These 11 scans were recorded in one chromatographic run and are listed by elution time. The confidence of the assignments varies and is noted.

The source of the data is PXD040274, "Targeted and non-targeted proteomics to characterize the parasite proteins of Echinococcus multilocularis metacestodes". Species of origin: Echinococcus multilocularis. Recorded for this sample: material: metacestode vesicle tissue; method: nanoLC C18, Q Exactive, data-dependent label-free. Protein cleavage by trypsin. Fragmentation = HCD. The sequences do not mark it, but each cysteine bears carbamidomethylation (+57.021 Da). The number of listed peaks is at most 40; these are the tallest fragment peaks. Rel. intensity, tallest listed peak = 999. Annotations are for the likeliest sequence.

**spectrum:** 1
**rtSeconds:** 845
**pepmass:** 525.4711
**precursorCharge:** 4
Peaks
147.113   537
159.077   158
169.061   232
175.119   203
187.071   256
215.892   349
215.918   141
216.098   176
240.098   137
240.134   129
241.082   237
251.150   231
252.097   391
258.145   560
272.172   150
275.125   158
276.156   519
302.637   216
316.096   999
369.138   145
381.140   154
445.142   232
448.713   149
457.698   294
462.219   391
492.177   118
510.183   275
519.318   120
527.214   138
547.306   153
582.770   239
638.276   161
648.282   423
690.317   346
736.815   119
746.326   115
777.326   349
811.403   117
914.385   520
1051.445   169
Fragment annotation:
y1	147.113
a2	159.077
b2-H2O	169.061
b2	187.071
internal-QS	216.098
internal-LH	251.150
y2-H2O	258.145
internal-HH	275.125
y2	276.156
b3-H2O	316.096
b4-H2O	445.142
y8^2	457.698
y4	462.219
y10^2	582.770
y16^3	638.276
y6	648.282
y12^2	690.317
y7	777.326
y8	914.385
y9	1051.445
Potential peptides:
- EGM[+15.9949]EEQSQLHHEGEGEEK - 99%
Calculated monoisotopic mass: 2097.8545 Da
Mass error: +0.4 ppm
Explained intensity: 66%
Precursor neutral mass: 2097.855 Da

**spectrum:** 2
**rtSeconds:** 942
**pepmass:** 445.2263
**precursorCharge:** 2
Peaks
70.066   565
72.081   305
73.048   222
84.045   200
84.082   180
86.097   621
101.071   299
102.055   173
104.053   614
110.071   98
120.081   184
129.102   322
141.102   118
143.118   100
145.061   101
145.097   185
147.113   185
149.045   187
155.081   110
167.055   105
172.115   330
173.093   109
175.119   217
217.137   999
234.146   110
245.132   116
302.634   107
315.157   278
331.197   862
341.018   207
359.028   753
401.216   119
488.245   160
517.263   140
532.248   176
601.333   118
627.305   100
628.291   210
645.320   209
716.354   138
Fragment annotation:
Imm-P	70.066
Imm-Q-NH3	84.045
Imm-K-NH3	84.082
Imm-L/I	86.097
Imm-Q	101.071
Imm-M	104.053
y1-H2O	129.102
y1	147.113
a2	217.137
y2	234.146
b2	245.132
y3	331.197
y5	517.263
y6-H2O	627.305
y6-NH3	628.291
y6	645.320
Potential peptides:
- MLQADPSK - 99%
Calculated monoisotopic mass: 888.4375 Da
Mass error: +0.6 ppm
Explained intensity: 56%
Precursor neutral mass: 888.438 Da

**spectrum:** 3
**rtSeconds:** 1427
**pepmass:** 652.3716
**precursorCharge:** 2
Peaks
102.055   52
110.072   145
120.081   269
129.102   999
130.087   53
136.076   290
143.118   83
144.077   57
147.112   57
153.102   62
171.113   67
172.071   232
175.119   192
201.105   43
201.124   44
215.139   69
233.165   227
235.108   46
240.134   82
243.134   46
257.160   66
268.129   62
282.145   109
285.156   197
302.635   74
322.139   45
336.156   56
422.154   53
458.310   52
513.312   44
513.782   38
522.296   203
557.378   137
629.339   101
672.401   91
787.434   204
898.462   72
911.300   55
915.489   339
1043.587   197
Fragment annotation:
Imm-F	120.081
y1	175.119
a2	233.165
y2-NH3	257.160
y4	458.310
y9-NH3^2	513.782
y9^2	522.296
y5	557.378
y6	672.401
y7	787.434
y8-NH3	898.462
y8	915.489
y9	1043.587
Potential peptides:
- FIKQDDVAIVR - 99%
Calculated monoisotopic mass: 1302.7296 Da
Mass error: -0.7 ppm
Explained intensity: 39%
Precursor neutral mass: 1302.729 Da

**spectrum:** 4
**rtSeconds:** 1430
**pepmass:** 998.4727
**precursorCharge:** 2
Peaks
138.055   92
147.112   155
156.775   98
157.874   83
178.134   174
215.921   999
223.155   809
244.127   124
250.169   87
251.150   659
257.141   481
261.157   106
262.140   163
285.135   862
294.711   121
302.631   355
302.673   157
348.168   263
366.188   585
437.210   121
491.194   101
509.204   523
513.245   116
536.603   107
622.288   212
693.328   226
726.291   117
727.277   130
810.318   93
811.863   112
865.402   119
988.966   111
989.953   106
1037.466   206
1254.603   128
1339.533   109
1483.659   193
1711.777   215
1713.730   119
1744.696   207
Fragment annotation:
y1	147.112
y2-NH3	244.127
a2	257.141
y2	261.157
b2	285.135
b3-H2O	366.188
b4	513.245
b14^2	811.863
p-NH3^2	989.953
y10	1254.603
y15	1711.777
Potential peptides:
- HFVEGGDFGNRENYINK - 90%
Calculated monoisotopic mass: 1994.9235 Da
Mass error: +3.7 ppm
Explained intensity: 31%
Precursor neutral mass: 1994.931 Da
Apparently also in the isolation window: HLDACETMGNATAICSDK/2 at m/z 997.42, with b2 251.150, y2 262.140, b4 437.210, y4 509.204, y5 622.288, b6 726.291, y8 865.402

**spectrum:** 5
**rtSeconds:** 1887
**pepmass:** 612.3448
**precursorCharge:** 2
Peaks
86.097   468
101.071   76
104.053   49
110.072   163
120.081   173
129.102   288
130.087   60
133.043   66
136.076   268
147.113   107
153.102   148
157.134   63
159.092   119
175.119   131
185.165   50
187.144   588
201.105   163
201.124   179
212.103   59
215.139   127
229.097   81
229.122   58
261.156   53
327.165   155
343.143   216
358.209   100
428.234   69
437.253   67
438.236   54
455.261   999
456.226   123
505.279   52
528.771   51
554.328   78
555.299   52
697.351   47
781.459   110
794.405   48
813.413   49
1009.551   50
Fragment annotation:
Imm-L/I	86.097
Imm-M	104.053
y1-H2O	129.102
y1-NH3	130.087
y1	147.113
a2	187.144
internal-PN	212.103
b2	215.139
y2	261.156
internal-PMN	343.143
y3	358.209
y4-H2O	437.253
y4-NH3	438.236
y4	455.261
internal-LPMN	456.226
y9^2	505.279
y5	554.328
internal-PMNLV	555.299
y7	781.459
y9	1009.551
Potential peptides:
- TLPMNLVPPNK - 99%
Calculated monoisotopic mass: 1222.6744 Da
Mass error: +0.5 ppm
Explained intensity: 63%
Precursor neutral mass: 1222.675 Da

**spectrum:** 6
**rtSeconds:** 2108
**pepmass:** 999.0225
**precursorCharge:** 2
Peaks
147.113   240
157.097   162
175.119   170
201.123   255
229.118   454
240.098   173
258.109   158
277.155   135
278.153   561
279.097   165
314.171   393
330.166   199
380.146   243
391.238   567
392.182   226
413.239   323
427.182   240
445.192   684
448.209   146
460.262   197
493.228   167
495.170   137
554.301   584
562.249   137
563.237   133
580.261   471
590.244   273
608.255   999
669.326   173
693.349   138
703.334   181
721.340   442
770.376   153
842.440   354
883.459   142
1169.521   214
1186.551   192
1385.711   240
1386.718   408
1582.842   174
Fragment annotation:
y1	175.119
b3	314.171
b4	413.239
y3	460.262
y14^2	842.440
y9-NH3	1169.521
y9	1186.551
Potential peptides:
- VVDVVLSVPSYYTDRER - 90%
Calculated monoisotopic mass: 1996.0266 Da
Mass error: +1.9 ppm
Explained intensity: 16%
Precursor neutral mass: 1996.030 Da

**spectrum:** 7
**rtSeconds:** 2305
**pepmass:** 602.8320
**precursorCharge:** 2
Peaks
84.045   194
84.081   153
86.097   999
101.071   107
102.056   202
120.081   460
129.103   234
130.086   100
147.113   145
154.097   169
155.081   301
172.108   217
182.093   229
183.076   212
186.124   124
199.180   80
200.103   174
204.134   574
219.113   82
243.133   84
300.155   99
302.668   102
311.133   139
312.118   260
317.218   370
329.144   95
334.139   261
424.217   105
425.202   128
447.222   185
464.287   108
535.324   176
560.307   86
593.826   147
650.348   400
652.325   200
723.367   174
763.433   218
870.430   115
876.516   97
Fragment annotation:
Imm-E-H2O	84.045
Imm-K-NH3	84.081
Imm-L/I	86.097
a1	101.071
Imm-E	102.056
Imm-F	120.081
y1-H2O	129.103
y1-NH3	130.086
y1	147.113
a2	172.108
b2-H2O	182.093
b2-NH3	183.076
y2-H2O	186.124
b2	200.103
y2	204.134
internal-AF	219.113
internal-EL	243.133
internal-IDA	300.155
b3-H2O	311.133
b3-NH3	312.118
y3	317.218
b3	329.144
internal-DAF	334.139
b4-H2O	424.217
b4-NH3	425.202
internal-IDAF	447.222
y4	464.287
y5	535.324
p-H2O^2	593.826
y6	650.348
b6-H2O	652.325
b7-H2O	723.367
y7	763.433
b8-H2O	870.430
y8	876.516
Potential peptides:
- QAELIDAFIGK - 99%
Calculated monoisotopic mass: 1203.6499 Da
Mass error: -0.4 ppm
Explained intensity: 91%
Precursor neutral mass: 1203.649 Da

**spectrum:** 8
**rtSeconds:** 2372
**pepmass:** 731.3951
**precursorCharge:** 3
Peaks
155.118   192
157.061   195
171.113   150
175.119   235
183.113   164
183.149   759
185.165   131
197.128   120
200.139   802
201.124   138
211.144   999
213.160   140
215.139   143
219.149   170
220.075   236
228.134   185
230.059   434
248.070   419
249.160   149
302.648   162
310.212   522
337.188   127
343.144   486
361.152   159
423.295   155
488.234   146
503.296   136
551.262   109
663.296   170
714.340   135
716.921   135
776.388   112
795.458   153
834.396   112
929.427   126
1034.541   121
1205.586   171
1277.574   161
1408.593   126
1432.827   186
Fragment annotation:
a2	200.139
b2	228.134
y12^2	716.921
y12	1432.827
Potential peptides:
- NITTDTNPTGFQYLLRPLK - 60%
Precursor neutral mass: 2191.163 Da

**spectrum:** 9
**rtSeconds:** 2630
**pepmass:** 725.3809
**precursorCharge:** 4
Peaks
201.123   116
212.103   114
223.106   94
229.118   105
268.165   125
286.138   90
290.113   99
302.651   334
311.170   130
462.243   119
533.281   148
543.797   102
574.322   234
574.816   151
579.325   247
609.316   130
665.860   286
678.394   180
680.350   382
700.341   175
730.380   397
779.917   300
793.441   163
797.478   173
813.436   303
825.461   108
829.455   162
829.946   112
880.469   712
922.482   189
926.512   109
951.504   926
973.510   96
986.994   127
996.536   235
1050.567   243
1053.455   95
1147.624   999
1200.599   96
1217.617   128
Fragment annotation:
y2-NH3	201.123
internal-GEV	286.138
y11^2	543.797
y12^2	609.316
y13^2	665.860
b6	700.341
y14^2	730.380
y15^2	779.917
b7	813.436
y16^2	829.455
y18^2	922.482
b8	926.512
y10	973.510
y19^2	986.994
y12-NH3	1200.599
y12	1217.617
Potential peptides:
- IKEEAEIIEGEVVEIMIDRPATGTGAK - 90%
Calculated monoisotopic mass: 2897.5056 Da
Mass error: -3.8 ppm
Explained intensity: 31%
Precursor neutral mass: 2897.494 Da

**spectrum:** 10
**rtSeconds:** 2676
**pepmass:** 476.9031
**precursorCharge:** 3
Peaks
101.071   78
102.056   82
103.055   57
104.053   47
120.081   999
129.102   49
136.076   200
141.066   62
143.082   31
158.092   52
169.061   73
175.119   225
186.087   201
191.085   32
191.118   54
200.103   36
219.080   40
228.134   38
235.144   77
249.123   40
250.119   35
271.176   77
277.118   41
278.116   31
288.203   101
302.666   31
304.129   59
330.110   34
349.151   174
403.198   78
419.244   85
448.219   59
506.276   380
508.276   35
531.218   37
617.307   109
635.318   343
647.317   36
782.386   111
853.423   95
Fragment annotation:
Imm-Q	101.071
Imm-E	102.056
Imm-M	104.053
Imm-F	120.081
Imm-Y	136.076
a2	158.092
b2-NH3	169.061
y1	175.119
b2	186.087
internal-SM-CO	191.085
internal-QA	200.103
internal-SM	219.080
internal-VQ	228.134
internal-FE-CO	249.123
internal-NY-CO	250.119
y2-NH3	271.176
internal-FE	277.118
internal-NY	278.116
y2	288.203
b3	349.151
y3	419.244
b4	448.219
y4	506.276
y5-H2O	617.307
y5	635.318
b6	647.317
y6	782.386
y7	853.423
Potential peptides:
- ANYVQAFESMLR - 99%
Calculated monoisotopic mass: 1427.6867 Da
Mass error: +0.5 ppm
Explained intensity: 86%
Precursor neutral mass: 1427.687 Da

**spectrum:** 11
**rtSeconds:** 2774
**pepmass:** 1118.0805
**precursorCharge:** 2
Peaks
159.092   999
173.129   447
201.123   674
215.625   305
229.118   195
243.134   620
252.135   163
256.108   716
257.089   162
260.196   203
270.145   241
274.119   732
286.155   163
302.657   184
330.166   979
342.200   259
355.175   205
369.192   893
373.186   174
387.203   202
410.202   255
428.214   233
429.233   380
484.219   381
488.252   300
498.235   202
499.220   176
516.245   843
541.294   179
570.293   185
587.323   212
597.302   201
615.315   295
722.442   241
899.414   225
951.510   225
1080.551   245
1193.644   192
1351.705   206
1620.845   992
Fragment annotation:
Imm-W	159.092
internal-SI-CO	173.129
internal-SI	201.123
internal-EV	229.118
internal-IE	243.134
internal-PAT-H2O	252.135
b2-H2O	256.108
y2	260.196
internal-PAT	270.145
b2	274.119
internal-SIE	330.166
internal-IEV	342.200
b3-H2O	369.192
b3	387.203
internal-AIEN	428.214
internal-SIEV	429.233
a4	488.252
b4-H2O	498.235
b4	516.245
internal-PATSAI	541.294
b5-H2O	597.302
b5	615.315
y6	722.442
y8	951.510
y9	1080.551
y10	1193.644
y12	1351.705
y15	1620.845
Potential peptides:
- WSIEVPATSAIENDYSLVLK - 99%
Calculated monoisotopic mass: 2234.1471 Da
Mass error: -0.3 ppm
Explained intensity: 82%
Precursor neutral mass: 2234.146 Da